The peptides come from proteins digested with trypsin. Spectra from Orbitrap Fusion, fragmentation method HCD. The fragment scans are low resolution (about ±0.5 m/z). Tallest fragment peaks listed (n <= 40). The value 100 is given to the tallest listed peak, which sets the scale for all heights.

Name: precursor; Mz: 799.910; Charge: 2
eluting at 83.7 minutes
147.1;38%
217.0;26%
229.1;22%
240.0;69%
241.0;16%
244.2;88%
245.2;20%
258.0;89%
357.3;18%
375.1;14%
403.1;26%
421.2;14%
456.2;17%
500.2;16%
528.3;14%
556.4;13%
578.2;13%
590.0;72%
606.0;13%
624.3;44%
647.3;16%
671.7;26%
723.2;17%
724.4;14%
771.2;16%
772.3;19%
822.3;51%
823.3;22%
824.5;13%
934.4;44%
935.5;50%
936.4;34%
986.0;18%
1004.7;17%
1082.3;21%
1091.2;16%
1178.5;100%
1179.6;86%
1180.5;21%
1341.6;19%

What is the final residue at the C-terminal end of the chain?
K, that is, lysine.

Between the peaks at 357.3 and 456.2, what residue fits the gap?
Observed difference: 98.9. Matching residue: valine (V). Residue mass: 99.1.

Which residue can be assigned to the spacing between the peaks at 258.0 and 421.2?
The step is 163.2; tyrosine (Y) has residue mass 163.1 and matches it.

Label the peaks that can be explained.
y1 = 147.1, b2-H2O = 240.0, y2 = 244.2, b2 = 258.0, y3 = 357.3, b3-H2O = 403.1, b3 = 421.2, y4 = 456.2, b4-H2O = 500.2, y10++ = 590.0, b5-H2O = 647.3, y8 = 934.4, y10 = 1178.5, y10 13C = 1179.6, y11 = 1341.6

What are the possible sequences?
EQYPFYTDVVIPK (confidence 0.99)